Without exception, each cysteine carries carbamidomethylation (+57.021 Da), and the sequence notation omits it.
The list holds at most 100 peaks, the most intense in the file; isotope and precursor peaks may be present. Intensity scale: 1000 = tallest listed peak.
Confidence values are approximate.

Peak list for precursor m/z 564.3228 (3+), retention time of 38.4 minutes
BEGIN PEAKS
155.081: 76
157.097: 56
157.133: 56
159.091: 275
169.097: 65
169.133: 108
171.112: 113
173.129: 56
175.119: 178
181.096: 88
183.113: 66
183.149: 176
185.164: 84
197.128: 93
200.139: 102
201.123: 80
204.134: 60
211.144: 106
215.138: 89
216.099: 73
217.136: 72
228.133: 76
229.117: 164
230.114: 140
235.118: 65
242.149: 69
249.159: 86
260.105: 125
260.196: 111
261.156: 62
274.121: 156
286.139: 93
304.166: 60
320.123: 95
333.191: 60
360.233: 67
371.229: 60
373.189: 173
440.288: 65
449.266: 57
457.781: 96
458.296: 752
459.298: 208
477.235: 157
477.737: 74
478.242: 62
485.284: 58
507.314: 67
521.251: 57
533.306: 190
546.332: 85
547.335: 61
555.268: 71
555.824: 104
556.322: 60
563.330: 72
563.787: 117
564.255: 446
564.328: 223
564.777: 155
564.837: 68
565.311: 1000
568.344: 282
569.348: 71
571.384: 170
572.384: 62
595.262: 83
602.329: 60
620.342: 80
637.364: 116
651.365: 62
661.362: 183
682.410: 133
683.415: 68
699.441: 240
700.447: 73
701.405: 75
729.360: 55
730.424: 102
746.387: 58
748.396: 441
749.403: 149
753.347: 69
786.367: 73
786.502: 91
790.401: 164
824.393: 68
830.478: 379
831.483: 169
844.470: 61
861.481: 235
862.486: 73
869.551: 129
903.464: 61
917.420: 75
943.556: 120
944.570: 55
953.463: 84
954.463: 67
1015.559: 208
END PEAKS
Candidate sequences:
1. KFSGLSQIMQIPTLK [99%]
Elemental formula: C77H131N19O21S; Precursor mass error: -1.3 ppm; Matched intensity: 31%; Bonds covered: 8 of 14; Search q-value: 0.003; Measured neutral mass: 1689.947 Da; Residues whose order the peaks leave open: K1-L5, P12-T13, L14-K15
Annotation:
  260.196 y2
  373.189 int. QIM
  440.288 y4-H2O
  458.296 y4
  459.298 y4 13C
  533.306 b5
  571.384 y5
  572.384 y5 13C
  602.329 b6-H2O
  620.342 b6
  682.410 y6-NH3
  683.415 y6-NH3 13C
  699.441 y6
  700.447 y6 13C
  748.396 b7
  749.403 b7 13C
  830.478 y7
  831.483 y7 13C
  861.481 b8
  862.486 b8 13C
  943.556 y8

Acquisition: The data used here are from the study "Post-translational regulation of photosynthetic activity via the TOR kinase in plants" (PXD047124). The material is from Nicotiana benthamiana. Conditions of this sample: material: leaf; treatment: vehicle (DMSO). Digestion was done with trypsin. Instrument: Q Exactive; fragmentation: HCD.